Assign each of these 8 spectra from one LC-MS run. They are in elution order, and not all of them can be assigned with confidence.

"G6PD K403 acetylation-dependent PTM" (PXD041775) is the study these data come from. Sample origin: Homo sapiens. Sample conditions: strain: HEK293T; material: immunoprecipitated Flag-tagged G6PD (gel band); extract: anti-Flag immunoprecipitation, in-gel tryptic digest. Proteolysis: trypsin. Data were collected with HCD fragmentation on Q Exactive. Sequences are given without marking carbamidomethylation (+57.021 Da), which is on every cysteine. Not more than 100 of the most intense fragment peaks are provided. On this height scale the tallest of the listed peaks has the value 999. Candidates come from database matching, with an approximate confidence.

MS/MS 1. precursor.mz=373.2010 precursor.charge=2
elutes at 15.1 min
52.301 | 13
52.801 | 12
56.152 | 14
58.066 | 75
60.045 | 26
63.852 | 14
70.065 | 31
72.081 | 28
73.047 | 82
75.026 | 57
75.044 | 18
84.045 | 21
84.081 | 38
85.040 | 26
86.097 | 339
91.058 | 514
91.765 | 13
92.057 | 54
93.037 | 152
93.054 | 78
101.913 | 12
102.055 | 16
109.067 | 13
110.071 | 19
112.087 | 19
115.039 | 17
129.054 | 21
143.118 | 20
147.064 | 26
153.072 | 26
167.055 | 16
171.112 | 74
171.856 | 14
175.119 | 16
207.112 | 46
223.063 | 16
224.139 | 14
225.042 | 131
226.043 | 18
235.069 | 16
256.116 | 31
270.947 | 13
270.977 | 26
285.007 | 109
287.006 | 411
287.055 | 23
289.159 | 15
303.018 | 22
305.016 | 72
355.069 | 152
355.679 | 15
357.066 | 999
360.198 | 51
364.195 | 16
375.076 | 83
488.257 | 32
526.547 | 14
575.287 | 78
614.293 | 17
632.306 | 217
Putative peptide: LGSQANR
Assignment confidence: probable, 90%
Alternatives: none close
Modifications: none
Cleavage: one end was not made by the enzyme
Fragment ions: 60.045 immonium S; 84.045 immonium Q-NH3; 86.097 immonium L/I; 112.087 immonium R-NH3; 143.118 a2; 171.112 b2; 175.119 y1; 289.159 y2; 360.198 y3; 364.195 p-H2O++; 488.257 y4; 575.287 y5; 614.293 y6-H2O; 632.306 y6

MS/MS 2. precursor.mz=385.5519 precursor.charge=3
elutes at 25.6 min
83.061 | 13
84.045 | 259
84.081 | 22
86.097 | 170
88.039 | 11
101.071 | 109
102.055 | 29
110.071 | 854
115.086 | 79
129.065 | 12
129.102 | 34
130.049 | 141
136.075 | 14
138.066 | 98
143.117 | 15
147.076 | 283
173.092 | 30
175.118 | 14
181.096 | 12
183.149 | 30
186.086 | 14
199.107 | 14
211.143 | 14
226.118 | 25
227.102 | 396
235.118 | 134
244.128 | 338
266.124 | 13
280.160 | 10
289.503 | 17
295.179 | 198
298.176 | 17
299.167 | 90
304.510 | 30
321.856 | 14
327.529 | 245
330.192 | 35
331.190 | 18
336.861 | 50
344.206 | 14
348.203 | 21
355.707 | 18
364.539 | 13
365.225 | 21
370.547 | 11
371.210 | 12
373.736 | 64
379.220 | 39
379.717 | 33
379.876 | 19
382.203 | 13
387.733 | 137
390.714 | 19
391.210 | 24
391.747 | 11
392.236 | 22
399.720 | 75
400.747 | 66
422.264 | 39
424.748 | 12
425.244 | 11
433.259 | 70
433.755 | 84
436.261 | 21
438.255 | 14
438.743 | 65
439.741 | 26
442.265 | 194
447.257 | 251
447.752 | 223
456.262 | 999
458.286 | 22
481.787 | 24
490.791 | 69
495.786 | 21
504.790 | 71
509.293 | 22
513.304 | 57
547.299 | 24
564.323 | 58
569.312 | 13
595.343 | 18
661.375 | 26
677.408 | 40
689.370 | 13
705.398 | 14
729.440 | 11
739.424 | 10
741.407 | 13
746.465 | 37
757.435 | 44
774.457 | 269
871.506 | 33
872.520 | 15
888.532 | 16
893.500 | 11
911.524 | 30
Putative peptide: HPIKHQGLPQ
Assignment confidence: confident, 99%
Alternatives: none close
Modifications: none
Cleavage: one end was not made by the enzyme
Fragment ions: 84.045 immonium Q-NH3; 84.081 immonium K-NH3; 86.097 immonium L/I; 101.071 immonium Q; 110.071 immonium H; 129.065 y1-H2O; 130.049 y1-NH3; 147.076 y1; 183.149 int(PI-CO); 186.086 int(QG); 211.143 int(PI); 226.118 y2-H2O; 227.102 y2-NH3; 235.118 b2; 244.128 y2; 266.124 int(HQ); 298.176 b5-H2O++; 330.192 b3-H2O; 348.203 b3; 371.210 b6++; 379.876 p-NH3+++; 390.714 b7-H2O++; 391.210 b7-NH3++; 399.720 b7++; 447.257 b8-H2O++; 447.752 b8-NH3++; 456.262 b8++; 458.286 b4-H2O; 495.786 b9-H2O++; 504.790 b9++; 509.293 y9++; 595.343 b5-H2O; 661.375 int(PIKHQG); 741.407 b6; 893.500 b8-H2O; 911.524 b8

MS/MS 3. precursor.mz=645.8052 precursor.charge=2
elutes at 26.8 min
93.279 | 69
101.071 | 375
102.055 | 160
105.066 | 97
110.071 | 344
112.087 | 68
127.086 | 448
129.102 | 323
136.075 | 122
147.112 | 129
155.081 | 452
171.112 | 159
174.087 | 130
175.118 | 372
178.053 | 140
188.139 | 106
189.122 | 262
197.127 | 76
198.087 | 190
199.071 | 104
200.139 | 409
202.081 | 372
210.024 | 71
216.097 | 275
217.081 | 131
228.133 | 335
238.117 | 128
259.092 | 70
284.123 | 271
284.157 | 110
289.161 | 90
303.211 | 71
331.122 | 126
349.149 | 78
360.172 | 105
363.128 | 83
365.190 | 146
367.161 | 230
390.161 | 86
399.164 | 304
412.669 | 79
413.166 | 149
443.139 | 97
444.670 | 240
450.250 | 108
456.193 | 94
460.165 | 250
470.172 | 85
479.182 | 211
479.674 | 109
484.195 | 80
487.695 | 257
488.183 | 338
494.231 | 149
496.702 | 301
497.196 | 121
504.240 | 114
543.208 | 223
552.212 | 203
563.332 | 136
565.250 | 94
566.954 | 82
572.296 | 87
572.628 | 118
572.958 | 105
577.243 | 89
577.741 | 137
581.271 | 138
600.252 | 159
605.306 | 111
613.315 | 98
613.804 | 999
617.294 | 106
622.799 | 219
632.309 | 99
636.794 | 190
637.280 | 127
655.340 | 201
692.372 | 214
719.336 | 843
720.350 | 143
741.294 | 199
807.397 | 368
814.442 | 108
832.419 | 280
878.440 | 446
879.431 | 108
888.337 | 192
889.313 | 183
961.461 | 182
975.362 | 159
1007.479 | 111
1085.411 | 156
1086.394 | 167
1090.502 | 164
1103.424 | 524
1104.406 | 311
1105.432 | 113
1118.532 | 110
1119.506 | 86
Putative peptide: GPT(+27.99)EADELM(+15.99)KR
Assignment confidence: probable, 90%
Alternatives: none close
Modifications: formylation on T3 and oxidation on M9
Fragment ions: 102.055 immonium E; 112.087 immonium R-NH3; 127.086 a2; 155.081 b2; 175.118 y1; 284.123 b3; 303.211 y2; 413.166 b4; 450.250 y3; 484.195 b5; 504.240 y8++; 563.332 y4; 613.804 p-CH4SO++; 617.294 y10++; 636.794 p-H2O++; 637.280 p-NH3++; 692.372 y5; 807.397 y6; 814.442 y7-CH4SO; 878.440 y7; 1007.479 y8; 1118.532 y9-H2O; 1119.506 y9-NH3

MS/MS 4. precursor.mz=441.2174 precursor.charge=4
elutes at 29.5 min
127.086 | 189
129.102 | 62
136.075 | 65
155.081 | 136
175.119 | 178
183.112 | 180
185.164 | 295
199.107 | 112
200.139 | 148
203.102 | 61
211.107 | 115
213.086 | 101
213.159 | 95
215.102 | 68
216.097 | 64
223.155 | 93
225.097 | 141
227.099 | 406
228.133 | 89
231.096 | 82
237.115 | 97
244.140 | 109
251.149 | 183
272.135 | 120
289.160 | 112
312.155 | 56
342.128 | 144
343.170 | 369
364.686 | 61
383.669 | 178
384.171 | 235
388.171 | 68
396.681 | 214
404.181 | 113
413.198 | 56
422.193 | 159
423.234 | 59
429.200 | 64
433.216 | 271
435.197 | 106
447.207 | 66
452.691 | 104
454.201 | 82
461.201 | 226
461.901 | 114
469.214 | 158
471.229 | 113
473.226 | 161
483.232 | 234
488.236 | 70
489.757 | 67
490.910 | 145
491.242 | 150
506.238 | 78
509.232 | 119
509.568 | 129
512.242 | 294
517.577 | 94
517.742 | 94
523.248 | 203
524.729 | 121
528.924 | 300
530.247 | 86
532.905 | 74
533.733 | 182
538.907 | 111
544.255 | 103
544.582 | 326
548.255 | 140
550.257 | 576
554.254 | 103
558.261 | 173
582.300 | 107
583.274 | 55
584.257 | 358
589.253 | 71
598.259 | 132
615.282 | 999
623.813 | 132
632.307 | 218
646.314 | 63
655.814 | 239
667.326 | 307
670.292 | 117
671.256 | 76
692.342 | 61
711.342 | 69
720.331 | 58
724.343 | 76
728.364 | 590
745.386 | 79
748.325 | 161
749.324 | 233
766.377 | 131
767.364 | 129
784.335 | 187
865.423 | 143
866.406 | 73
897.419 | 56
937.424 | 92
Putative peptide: LNSHM(+15.99)NALHLGSQAN(-17.03)R
Assignment confidence: likely, 65%
Alternatives: none close
Fragment ions: 175.119 y1; 200.139 a2; 211.107 b2-NH3; 228.133 b2; 272.135 y2; 343.170 y3; 364.686 y7++; 383.669 b7-H2O++; 433.216 y8++; 435.197 b4-NH3; 454.201 y4-NH3; 471.229 y4; 483.232 y13+++; 489.757 y9++; 509.232 b9-NH3++; 512.242 y14+++; 517.742 b9++; 550.257 y15+++; 558.261 y5; 582.300 y11++; 598.259 y6-NH3; 615.282 y6; 623.813 y12-CH4SO++; 646.314 b12++; 655.814 y12++; 692.342 y13-CH4SO++; 711.342 y7-NH3; 724.343 y13++; 728.364 y7; 784.335 b7; 865.423 y8; 897.419 b8

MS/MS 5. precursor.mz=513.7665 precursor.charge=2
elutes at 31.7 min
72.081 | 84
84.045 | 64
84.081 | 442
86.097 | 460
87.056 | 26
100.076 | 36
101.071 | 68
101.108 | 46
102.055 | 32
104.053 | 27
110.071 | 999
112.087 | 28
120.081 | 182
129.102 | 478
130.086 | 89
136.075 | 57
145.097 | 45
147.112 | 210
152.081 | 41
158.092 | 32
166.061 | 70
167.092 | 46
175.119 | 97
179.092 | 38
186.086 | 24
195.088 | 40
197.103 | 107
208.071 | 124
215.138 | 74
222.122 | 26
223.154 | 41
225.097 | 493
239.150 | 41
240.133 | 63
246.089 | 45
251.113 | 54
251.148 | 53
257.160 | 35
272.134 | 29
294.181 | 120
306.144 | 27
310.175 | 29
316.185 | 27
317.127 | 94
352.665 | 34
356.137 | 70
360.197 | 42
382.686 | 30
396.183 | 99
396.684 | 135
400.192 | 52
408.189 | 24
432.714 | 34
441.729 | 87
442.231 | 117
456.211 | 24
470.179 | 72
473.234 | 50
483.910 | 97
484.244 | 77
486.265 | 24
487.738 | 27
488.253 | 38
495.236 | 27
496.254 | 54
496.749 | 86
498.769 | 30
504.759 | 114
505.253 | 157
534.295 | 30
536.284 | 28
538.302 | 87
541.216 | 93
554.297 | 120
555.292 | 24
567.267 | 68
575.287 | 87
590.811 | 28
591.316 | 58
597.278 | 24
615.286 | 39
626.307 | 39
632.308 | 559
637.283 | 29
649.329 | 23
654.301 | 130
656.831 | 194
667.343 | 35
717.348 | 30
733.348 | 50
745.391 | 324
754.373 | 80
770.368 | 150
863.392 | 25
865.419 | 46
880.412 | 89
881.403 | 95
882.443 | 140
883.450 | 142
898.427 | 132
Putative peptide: KQSEP(+15.99)FFK
Assignment confidence: likely, 65%
Alternatives: none close
Fragment ions: 84.045 immonium E-H2O; 84.081 immonium K-NH3; 101.071 immonium Q; 101.108 a1; 102.055 immonium E; 120.081 immonium F; 129.102 y1-H2O; 130.086 y1-NH3; 147.112 y1; 239.150 b2-H2O; 240.133 b2-NH3; 257.160 b2; 294.181 y2; 456.211 b4-NH3; 473.234 b4; 504.759 p-H2O++; 505.253 p-NH3++; 536.284 y4-H2O; 554.297 y4; 733.348 b6; 770.368 y6; 863.392 b7-NH3; 880.412 b7; 881.403 y7-NH3; 898.427 y7

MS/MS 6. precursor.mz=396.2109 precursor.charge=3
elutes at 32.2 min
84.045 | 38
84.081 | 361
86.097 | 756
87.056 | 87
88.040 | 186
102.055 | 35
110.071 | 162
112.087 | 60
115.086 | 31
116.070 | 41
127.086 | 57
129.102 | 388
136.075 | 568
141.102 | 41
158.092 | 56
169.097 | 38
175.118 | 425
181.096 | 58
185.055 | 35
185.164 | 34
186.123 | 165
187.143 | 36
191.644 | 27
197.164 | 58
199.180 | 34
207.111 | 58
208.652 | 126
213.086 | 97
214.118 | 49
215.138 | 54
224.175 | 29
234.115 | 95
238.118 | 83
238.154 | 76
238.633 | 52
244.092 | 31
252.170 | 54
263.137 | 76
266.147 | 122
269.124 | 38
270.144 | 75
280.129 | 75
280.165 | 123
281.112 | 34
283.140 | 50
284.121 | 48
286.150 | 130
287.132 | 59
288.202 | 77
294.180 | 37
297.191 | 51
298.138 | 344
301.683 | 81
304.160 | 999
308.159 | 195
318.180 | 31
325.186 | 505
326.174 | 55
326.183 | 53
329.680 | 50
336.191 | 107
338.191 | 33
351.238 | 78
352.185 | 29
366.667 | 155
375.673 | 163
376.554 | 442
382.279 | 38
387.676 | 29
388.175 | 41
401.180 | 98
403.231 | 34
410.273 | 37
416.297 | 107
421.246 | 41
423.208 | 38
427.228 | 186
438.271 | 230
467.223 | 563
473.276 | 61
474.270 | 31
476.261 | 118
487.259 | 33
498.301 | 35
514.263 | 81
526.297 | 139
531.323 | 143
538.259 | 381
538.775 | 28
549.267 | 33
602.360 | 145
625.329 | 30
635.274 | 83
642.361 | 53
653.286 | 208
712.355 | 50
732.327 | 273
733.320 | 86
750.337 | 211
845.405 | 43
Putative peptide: no confident match

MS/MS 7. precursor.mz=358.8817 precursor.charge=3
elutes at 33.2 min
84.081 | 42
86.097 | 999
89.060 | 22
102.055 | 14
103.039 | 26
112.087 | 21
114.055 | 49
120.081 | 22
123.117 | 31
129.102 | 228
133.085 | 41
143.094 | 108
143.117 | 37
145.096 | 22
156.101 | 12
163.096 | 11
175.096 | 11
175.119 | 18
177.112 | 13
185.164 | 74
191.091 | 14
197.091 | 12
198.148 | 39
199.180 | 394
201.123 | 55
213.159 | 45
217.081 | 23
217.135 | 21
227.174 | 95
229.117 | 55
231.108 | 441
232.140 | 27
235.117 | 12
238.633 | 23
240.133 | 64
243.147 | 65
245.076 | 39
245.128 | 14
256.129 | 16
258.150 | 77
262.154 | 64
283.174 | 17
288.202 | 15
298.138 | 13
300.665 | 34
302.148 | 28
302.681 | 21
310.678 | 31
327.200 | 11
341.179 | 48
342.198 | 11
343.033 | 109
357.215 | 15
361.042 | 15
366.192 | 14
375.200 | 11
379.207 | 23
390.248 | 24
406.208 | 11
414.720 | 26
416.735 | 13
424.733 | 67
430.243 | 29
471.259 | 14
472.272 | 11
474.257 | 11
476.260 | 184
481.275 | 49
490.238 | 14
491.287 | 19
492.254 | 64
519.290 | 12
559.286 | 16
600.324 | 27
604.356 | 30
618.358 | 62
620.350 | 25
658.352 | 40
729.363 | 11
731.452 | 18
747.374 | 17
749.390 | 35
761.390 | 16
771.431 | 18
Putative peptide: IIVEKP(+15.99)FGR
Assignment confidence: unlikely, 35%
Alternatives: none close
Fragment ions: 84.081 immonium K-NH3; 86.097 immonium L/I; 102.055 immonium E; 112.087 immonium R-NH3; 120.081 immonium F; 175.119 y1; 185.164 int(IV-CO); 199.180 a2; 201.123 int(VE-CO); 213.159 int(IV); 227.174 b2; 229.117 int(VE); 232.140 y2; 310.678 y5++; 342.198 int(IVE); 366.192 y6-H2O++; 375.200 y6++; 379.207 y3; 424.733 y7++; 472.272 y8-H2O++; 481.275 y8++; 492.254 y4; 620.350 y5; 749.390 y6

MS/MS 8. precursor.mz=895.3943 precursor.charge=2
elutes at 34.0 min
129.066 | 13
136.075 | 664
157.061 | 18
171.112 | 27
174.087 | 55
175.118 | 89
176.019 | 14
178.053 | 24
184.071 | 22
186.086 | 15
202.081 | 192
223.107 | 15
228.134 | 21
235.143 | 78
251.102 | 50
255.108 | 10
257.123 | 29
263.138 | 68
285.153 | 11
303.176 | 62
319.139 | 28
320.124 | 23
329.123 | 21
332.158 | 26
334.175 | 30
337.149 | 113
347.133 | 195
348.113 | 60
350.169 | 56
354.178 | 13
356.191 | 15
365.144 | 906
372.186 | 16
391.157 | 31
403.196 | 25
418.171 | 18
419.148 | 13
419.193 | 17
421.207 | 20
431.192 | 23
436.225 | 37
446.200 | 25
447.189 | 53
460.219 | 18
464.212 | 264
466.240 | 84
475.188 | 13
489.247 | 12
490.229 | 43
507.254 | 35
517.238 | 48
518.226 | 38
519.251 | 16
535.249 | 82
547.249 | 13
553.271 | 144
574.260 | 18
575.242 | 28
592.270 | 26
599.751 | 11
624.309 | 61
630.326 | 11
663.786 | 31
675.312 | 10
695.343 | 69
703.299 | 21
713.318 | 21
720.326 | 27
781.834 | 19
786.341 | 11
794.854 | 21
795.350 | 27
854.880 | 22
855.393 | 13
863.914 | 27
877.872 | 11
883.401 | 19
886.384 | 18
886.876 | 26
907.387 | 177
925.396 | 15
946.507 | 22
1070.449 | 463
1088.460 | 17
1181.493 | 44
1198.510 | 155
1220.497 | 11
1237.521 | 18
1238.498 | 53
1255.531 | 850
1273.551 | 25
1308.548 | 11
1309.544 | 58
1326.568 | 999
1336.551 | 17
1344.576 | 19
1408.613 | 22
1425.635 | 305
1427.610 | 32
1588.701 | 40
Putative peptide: NSYVAGQYD(-18.01)DAASYQR
Assignment confidence: possible, 45%
Alternatives: NSYVAGQYDD(-18.01)AASYQR [possible, 45%]
Same sequence; the site is what is uncertain.
Fragment ions for the first candidate: 129.066 int(AG); 136.075 immonium Y; 171.112 int(VA); 174.087 a2; 175.118 y1; 184.071 b2-H2O; 186.086 int(GQ); 202.081 b2; 223.107 int(SY-CO); 228.134 int(VAG); 235.143 int(YV-CO); 251.102 int(SY); 257.123 int(AGQ); 263.138 int(YV); 303.176 y2; 332.158 int(SYV-H2O); 334.175 int(YVA); 337.149 a3; 347.133 b3-H2O; 350.169 int(SYV); 356.191 int(VAGQ); 365.144 b3; 421.207 int(SYVA); 446.200 b4-H2O; 447.189 b4-NH3; 464.212 b4; 466.240 y3; 507.254 a5; 517.238 b5-H2O; 518.226 b5-NH3; 535.249 b5; 553.271 y4; 574.260 b6-H2O; 575.242 b6-NH3; 592.270 b6; 624.309 y5; 663.786 y12++; 695.343 y6; 703.299 b7-NH3; 713.318 y13++; 720.326 b7; 786.341 y14-NH3++; 794.854 y14++; 795.350 y14++ isotope; 886.384 p-H2O++; 886.876 p-NH3++; 907.387 y8; 1070.449 y9; 1181.493 y10-NH3; 1198.510 y10; 1238.498 y11-NH3; 1255.531 y11; 1308.548 y12-H2O; 1309.544 y12-NH3; 1326.568 y12; 1408.613 y13-NH3; 1425.635 y13; 1588.701 y14